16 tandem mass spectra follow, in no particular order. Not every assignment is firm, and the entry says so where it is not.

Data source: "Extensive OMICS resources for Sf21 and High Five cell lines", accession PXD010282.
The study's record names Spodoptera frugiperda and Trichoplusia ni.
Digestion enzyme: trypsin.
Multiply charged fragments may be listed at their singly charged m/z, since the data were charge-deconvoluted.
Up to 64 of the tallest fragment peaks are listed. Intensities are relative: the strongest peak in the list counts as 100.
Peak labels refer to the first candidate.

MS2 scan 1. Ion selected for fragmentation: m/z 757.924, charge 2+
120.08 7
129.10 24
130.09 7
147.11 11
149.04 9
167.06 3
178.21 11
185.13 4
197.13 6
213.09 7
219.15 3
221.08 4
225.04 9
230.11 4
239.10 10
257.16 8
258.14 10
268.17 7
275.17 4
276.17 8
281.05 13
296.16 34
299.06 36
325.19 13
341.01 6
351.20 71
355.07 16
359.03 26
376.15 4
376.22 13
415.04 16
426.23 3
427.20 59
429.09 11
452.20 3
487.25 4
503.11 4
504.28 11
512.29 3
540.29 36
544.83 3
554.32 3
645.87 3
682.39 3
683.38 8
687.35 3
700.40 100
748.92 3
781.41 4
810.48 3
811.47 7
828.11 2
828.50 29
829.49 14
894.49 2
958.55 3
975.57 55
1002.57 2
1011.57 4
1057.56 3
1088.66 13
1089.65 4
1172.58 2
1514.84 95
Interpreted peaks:
mz,ion
147.11,y(1)+ +K
275.17,y(2)+ +Q
376.22,y(3)+ +T
504.28,y(4)+ +Q
700.40,y(6)+ +PV
828.50,y(7)+ +K
975.57,y(8)+ +F
544.83,y(9)++ +L
645.87,y(11)++ +AM
296.16,b(3)+ +[-18.0106]-ELA
427.20,b(4)+ +M
540.29,b(5)+ +L
687.35,b(6)+ +F
1011.57,b(9)+ +KPV
129.10,y(1)-H2O+
130.09,y(1)-NH3+
257.16,y(2)-H2O+
258.14,y(2)-NH3+
487.25,y(4)-NH3+
682.39,y(6)-H2O+
683.38,y(6)-NH3+
810.48,y(7)-H2O+
811.47,y(7)-NH3+
958.55,y(8)-NH3+
894.49,b(8)-H2O+
197.13,a(2)+
268.17,a(3)+
512.29,a(5)+
748.92,prec-H2O++
1514.84,prec+
185.13,internal LA
230.11,internal QT
276.17,internal FK
325.19,internal PVQ
426.23,internal PVQT
120.08,imm(F)
Suggested sequence: [-18.0106]-ELAMLFKPVQTQK (medium)

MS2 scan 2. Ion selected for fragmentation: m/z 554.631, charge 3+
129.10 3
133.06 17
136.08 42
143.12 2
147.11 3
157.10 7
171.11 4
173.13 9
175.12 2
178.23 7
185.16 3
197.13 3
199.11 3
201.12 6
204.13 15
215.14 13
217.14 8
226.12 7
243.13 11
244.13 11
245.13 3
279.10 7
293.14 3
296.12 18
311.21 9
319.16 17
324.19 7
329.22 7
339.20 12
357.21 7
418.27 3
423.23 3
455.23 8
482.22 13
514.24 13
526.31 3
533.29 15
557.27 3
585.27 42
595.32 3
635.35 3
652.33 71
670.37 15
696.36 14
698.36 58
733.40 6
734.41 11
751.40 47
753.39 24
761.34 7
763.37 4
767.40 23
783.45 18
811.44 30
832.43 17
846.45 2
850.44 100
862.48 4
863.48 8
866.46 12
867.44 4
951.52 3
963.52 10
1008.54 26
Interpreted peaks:
mz,ion
175.12,y(1)+ +R
595.32,y(5)+
652.33,y(6)+ +G
753.39,y(7)+ +T
850.44,y(8)+ +P
963.52,y(9)+ +L
514.24,b(4)+
585.27,b(5)+ +A
293.14,b(5)++
698.36,b(6)+ +I
811.44,b(7)+ +L
832.43,y(8)-H2O+
670.37,a(6)+
783.45,a(7)+
171.11,internal PT-CO
173.13,internal SI-CO
199.11,internal PT
201.12,internal SI
136.08,imm(Y)
Suggested sequence: RENNAILPTGGSIYR via the M+1 peak (high)
Formula: C71H117N23O23
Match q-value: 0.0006
Residues whose order the peaks leave open: R1-N4, G11-Y14

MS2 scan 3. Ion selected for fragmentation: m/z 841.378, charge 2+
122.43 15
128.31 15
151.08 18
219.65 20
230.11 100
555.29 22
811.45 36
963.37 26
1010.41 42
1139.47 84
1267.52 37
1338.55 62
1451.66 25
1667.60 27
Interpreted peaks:
mz,ion
1010.41,y(10)+
1139.47,y(11)+ +E
1267.52,y(13)+ +GA
1338.55,y(14)+ +A
1451.66,y(15)+ +L
230.11,b(2)+ +TQ
Suggested sequence: TQLAGAEAGAC[+57.0215]AASC[+57.0215]SR via the M+1 peak (fairly high)
Formula: C64H109N23O26S2
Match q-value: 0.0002
Residues whose order the peaks leave open: T1-Q2, G5-A6, A8-R17

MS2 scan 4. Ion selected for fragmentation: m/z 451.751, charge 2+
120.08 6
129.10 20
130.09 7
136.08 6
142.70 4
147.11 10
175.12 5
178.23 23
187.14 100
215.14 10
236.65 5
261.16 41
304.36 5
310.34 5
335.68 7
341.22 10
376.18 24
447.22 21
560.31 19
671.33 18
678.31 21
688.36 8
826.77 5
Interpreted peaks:
mz,ion
147.11,y(1)+ +K
261.16,y(2)+ +N
376.18,y(3)+ +N[+0.9840]
447.22,y(4)+ +A
560.31,y(5)+ +L
688.36,y(6)+ +Q
215.14,b(2)+ +TL
129.10,y(1)-H2O+
130.09,y(1)-NH3+
671.33,y(6)-NH3+
187.14,a(2)+
Suggested sequence: TLQLAN[+0.9840]NK (fairly high); else TLQLANN[+0.9840]K (very low)
Formula: C38H67N11O14
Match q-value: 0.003
Protein: Uncharacterized protein LOC113502047 (LOC113502047, A0A7E5WEU7)
Species: Trichoplusia ni
Residues whose order the peaks leave open: T1-L2

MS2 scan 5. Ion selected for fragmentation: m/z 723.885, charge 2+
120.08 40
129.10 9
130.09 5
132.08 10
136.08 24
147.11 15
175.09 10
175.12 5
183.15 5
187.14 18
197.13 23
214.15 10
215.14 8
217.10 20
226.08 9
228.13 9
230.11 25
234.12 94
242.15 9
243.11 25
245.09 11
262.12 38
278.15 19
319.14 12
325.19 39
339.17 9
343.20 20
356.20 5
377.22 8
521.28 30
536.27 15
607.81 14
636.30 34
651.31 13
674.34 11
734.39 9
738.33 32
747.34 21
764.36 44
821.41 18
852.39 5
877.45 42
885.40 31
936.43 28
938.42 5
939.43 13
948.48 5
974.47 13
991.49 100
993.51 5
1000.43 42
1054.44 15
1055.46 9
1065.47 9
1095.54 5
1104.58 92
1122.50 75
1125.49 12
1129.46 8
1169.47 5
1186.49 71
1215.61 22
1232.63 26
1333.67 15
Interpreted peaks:
mz,ion
147.11,y(1)+ +K
278.15,y(2)+ +M
377.22,y(3)+ +V
521.28,y(5)+ +GS
636.30,y(6)+ +N[+0.9840]
764.36,y(7)+ +Q
877.45,y(8)+ +L
991.49,y(9)+ +N
1104.58,y(10)+ +L
1232.63,y(11)+ +Q
215.14,b(2)+ +IT
343.20,b(3)+ +Q
129.10,y(1)-H2O+
130.09,y(1)-NH3+
747.34,y(7)-NH3+
974.47,y(9)-NH3+
1215.61,y(11)-NH3+
607.81,y(11)-H2O++
197.13,b(2)-H2O+
325.19,b(3)-H2O+
187.14,a(2)+
214.15,internal QL-CO
228.13,internal LN
230.11,internal TQ
242.15,internal QL
356.20,internal QLN
Suggested sequence: ITQLNLQN[+0.9840]GSVMK (high)
Formula: C61H107N17O21S
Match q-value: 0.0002
Protein: Proteasomal ATPase-associated factor 1 (LOC113501680, A0A7E5WDC5)
Species: Trichoplusia ni
Residues whose order the peaks leave open: I1-T2, G9-S10

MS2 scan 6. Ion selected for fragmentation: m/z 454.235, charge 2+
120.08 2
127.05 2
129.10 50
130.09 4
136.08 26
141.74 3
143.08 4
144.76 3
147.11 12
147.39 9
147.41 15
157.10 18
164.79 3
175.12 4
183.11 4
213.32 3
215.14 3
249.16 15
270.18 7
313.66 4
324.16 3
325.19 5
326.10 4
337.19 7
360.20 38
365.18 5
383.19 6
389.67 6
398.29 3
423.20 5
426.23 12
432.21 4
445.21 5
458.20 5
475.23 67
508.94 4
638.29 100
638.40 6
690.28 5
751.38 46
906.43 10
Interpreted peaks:
mz,ion
175.12,y(1)+ +R
360.20,y(3)+ +GQ
475.23,y(4)+ +N[+0.9840]
638.29,y(5)+ +Y
751.38,y(6)+ +L
157.10,b(2)+ +GV
270.18,b(3)+ +L
458.20,y(4)-NH3+
129.10,a(2)+
136.08,imm(Y)
Suggested sequence: GVLYN[+0.9840]GQR (high)
Formula: C39H62N12O13
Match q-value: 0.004
Protein: Thioredoxin domain-containing protein 11 (LOC113491964, A0A7E5V9Q6)
Species: Trichoplusia ni
Residues whose order the peaks leave open: G1-V2, G6-Q7

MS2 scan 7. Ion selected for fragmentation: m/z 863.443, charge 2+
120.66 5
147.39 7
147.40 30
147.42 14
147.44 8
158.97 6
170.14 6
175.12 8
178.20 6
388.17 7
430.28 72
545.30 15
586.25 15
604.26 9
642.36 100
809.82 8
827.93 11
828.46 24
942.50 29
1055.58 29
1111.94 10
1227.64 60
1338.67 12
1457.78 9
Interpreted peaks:
mz,ion
175.12,y(1)+ +R
430.28,y(4)+ +AAI
545.30,y(5)+ +N[+0.9840]
642.36,y(6)+ +P
828.46,y(8)+ +SV
942.50,y(9)+ +N
1055.58,y(10)+ +L
1227.64,y(12)+ +GD
827.93,y(16)++
1338.67,y(13)-NH3+
Suggested sequence: APTTQGDLNSVPN[+0.9840]AAIR (high)
Formula: C72H120N22O27
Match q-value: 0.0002
Protein: Collagen alpha-1(IV) chain (LOC113501211, A0A7E5WD26)
Species: Trichoplusia ni
Residues whose order the peaks leave open: P2-Q5, G6-D7, S10-V11, A14-I16

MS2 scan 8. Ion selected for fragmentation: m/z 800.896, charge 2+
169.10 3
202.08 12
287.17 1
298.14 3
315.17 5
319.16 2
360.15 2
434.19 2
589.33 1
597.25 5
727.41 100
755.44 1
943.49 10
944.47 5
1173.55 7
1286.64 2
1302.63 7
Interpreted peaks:
mz,ion
319.16,y(3)+ +N[+0.9840]GK
434.19,y(4)+ +D
597.25,y(5)+ +Y
1173.55,y(11)+
1286.64,y(12)+ +L
202.08,b(2)+ +SN
315.17,b(3)+ +L
298.14,b(3)-NH3+
287.17,a(3)+
Suggested sequence: SNLLGTAFTVYDN[+0.9840]GK (fairly high)
Formula: C71H109N17O25
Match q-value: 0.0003
Residues whose order the peaks leave open: S1-N2, G5-V10, N13-K15

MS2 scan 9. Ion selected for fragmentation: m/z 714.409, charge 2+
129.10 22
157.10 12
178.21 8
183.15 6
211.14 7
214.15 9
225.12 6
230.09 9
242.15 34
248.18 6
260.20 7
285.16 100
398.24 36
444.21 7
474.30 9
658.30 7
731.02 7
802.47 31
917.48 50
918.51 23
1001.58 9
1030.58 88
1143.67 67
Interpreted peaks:
mz,ion
260.20,y(2)+ +LK
474.30,y(4)+ +DV
802.47,y(7)+ +SQI
917.48,y(8)+ +D
1030.58,y(9)+ +I
1143.67,y(10)+ +I
157.10,b(1)+ +[+43.0058]-I
285.16,b(2)+ +Q
398.24,b(3)+ +I
129.10,a(1)+
214.15,internal QI-CO
242.15,internal QI
Suggested sequence: [+43.0058]-IQIIDSQIDVLK (fairly high)
Formula: C63H110N16O21
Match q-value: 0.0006
Protein: Prefoldin subunit 1 (LOC113495979, A0A7E5VR98)
Species: Trichoplusia ni
Residues whose order the peaks leave open: S6-I8, D9-V10, L11-K12

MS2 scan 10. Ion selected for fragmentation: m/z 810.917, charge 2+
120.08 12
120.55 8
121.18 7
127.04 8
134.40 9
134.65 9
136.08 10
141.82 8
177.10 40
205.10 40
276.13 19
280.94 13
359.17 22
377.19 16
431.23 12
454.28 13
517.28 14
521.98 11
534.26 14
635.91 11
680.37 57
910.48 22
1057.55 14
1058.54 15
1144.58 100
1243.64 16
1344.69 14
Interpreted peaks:
mz,ion
454.28,y(4)+
680.37,y(6)+ +PE
910.48,y(8)+ +VM
1057.55,y(9)+ +F
1144.58,y(10)+ +S
1243.64,y(11)+ +V
1344.69,y(12)+ +T
205.10,b(2)+ +GF
276.13,b(3)+ +A
377.19,b(4)+ +T
359.17,b(4)-H2O+
177.10,a(2)+
534.26,internal PEHAV
120.08,imm(F)
Suggested sequence: GFATVSFVMPEHAVK via the M+1 peak (high)
Formula: C75H114N18O20S
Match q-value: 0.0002
Protein: Probable RNA-binding protein 19 (LOC113499013, A0A7E5W3E5)
Species: Trichoplusia ni
Residues whose order the peaks leave open: G1-F2, V8-M9, P10-E11, H12-K15

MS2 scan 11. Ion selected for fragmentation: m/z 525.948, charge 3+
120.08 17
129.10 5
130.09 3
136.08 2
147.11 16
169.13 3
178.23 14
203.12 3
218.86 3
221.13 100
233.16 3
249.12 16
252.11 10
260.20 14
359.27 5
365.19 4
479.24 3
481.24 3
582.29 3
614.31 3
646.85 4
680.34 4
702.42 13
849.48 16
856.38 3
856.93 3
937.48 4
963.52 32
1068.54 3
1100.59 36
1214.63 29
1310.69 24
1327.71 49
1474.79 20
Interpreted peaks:
mz,ion
147.11,y(1)+ +K
260.20,y(2)+ +L
359.27,y(3)+ +V
702.42,y(6)+ +SQQ
849.48,y(7)+ +F
963.52,y(8)+ +N
1100.59,y(9)+ +H
1214.63,y(10)+ +N
1327.71,y(11)+ +I
1474.79,y(12)+ +F
249.12,b(2)+ +TF
129.10,y(1)-H2O+
130.09,y(1)-NH3+
1310.69,y(11)-NH3+
221.13,a(2)+
252.11,internal NH
365.19,internal INH
479.24,internal INHN
120.08,imm(F)
Suggested sequence: TFINHNFSQQVLK (high)
Formula: C72H110N20O20
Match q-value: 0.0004
Residues whose order the peaks leave open: S8-Q10

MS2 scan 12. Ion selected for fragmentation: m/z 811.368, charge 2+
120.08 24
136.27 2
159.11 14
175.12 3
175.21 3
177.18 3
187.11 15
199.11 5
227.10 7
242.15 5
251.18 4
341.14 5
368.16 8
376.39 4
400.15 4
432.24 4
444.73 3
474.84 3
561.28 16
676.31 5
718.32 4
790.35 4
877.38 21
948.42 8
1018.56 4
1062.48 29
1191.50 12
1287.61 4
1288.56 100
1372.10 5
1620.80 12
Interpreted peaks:
mz,ion
175.12,y(1)+ +R
432.24,y(3)+ +WA
561.28,y(4)+ +E
676.31,y(5)+ +N[+0.9840]
790.35,y(6)+ +N
877.38,y(7)+ +S
948.42,y(8)+ +A
1062.48,y(9)+ +N
1191.50,y(10)+ +E
1288.56,y(11)+ +P
718.32,y(12)++ +F
187.11,b(2)+ +SV
159.11,a(2)+
199.11,internal PE-CO
227.10,internal PE
341.14,internal PEN
120.08,imm(F)
Suggested sequence: SVFPENASNN[+0.9840]EWAR (high)
Formula: C70H100N20O25
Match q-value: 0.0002
Residues whose order the peaks leave open: S1-V2, W12-A13

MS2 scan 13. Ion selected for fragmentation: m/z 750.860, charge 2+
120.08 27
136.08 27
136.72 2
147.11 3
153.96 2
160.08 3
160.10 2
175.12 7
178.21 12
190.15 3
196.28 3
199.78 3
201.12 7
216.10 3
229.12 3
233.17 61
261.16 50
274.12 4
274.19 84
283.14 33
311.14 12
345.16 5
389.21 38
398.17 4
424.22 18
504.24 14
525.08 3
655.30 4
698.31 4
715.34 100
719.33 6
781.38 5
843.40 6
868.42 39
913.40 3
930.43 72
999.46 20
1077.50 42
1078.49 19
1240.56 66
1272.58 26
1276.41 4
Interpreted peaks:
mz,ion
175.12,y(1)+ +R
274.19,y(2)+ +V
389.21,y(3)+ +D
504.24,y(4)+ +N[+0.9840]
715.34,y(6)+ +PN
843.40,y(7)+ +Q
930.43,y(8)+ +S
1077.50,y(9)+ +F
1240.56,y(10)+ +Y
261.16,b(2)+ +FI
424.22,b(3)+ +Y
698.31,y(6)-NH3+
913.40,y(8)-NH3+
233.17,a(2)+
216.10,internal SQ
283.14,internal YF-CO
311.14,internal YF
398.17,internal YFS
120.08,imm(F)
136.08,imm(Y)
Suggested sequence: FIYFSQPNN[+0.9840]DVR (high)
Formula: C69H97N17O21
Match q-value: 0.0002
Protein: Inositol polyphosphate 5-phosphatase K-like isoform X1 (LOC113498844, A0A7E5W2C2)
Species: Trichoplusia ni
Residues whose order the peaks leave open: F1-I2, P7-N8

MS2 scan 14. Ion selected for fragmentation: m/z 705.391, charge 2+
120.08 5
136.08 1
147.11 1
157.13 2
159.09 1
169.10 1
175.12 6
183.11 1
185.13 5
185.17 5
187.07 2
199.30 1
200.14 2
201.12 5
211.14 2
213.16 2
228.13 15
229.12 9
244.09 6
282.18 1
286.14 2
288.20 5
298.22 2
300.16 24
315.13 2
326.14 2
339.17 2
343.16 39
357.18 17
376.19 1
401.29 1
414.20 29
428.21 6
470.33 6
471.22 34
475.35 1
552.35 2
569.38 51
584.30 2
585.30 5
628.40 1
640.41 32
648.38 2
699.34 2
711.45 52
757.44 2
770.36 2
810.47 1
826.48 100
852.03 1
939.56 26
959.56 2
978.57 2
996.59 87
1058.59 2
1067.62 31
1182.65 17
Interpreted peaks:
mz,ion
175.12,y(1)+ +R
288.20,y(2)+ +L
401.29,y(3)+ +L
569.38,y(5)+ +PA
640.41,y(6)+ +A
711.45,y(7)+ +A
826.48,y(8)+ +D
939.56,y(9)+ +L
996.59,y(10)+ +G
1067.62,y(11)+ +A
1182.65,y(12)+ +D
228.13,b(2)+ +[+43.0058]-AL
343.16,b(3)+ +D
414.20,b(4)+ +A
471.22,b(5)+ +G
584.30,b(6)+ +L
770.36,b(8)+ +DA
552.35,y(5)-NH3+
978.57,y(10)-H2O+
200.14,a(2)+
157.13,internal AL-CO
169.10,internal AP
185.13,internal AL
187.07,internal DA
201.12,internal LD-CO
229.12,internal LD
244.09,internal DAG
282.18,internal PAL
286.14,internal GLD
300.16,internal LDA
357.18,internal LDAG
Suggested sequence: [+43.0058]-ALDAGLDAAPALLR (fairly high)
Formula: C61H104N18O20
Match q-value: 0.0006
Protein: Aminopeptidase W07G4.4 (LOC113506144, A0A7E5WVD4)
Species: Trichoplusia ni
Residues whose order the peaks leave open: A1-L2, P10-A11

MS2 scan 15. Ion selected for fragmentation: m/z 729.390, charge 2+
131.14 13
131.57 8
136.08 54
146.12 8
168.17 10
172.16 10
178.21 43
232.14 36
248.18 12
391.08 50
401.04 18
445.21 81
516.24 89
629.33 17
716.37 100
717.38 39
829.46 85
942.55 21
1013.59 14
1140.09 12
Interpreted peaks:
mz,ion
232.14,y(2)+ +GR
716.37,y(7)+
829.46,y(8)+ +L
942.55,y(9)+ +L
1013.59,y(10)+ +A
445.21,b(4)+
516.24,b(5)+ +A
629.33,b(6)+ +L
136.08,imm(Y)
Suggested sequence: [-18.0106]-EAVYALLGQLADGR (low)

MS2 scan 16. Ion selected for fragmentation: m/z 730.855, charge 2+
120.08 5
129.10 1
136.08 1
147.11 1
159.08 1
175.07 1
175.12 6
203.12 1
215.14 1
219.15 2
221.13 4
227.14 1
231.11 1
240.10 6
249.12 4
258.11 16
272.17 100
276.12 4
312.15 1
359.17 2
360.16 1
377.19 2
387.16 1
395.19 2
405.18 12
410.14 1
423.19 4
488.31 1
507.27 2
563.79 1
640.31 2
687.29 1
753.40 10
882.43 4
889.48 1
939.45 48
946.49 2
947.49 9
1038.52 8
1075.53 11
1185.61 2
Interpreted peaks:
mz,ion
175.12,y(1)+ +R
272.17,y(2)+ +P
640.31,y(6)+
753.40,y(7)+ +I
882.43,y(8)+ +E
939.45,y(9)+ +G
1038.52,y(10)+ +V
1185.61,y(11)+ +F
175.07,b(2)+ +SS
276.12,b(3)+ +T
423.19,b(4)+ +F
258.11,b(3)-H2O+
405.18,b(4)-H2O+
395.19,a(4)+
221.13,internal TF-CO
231.11,internal TF-H2O
249.12,internal TF
312.15,internal VDP
120.08,imm(F)
Suggested sequence: SSTFVGEIN[-17.0265]GVDPR (medium)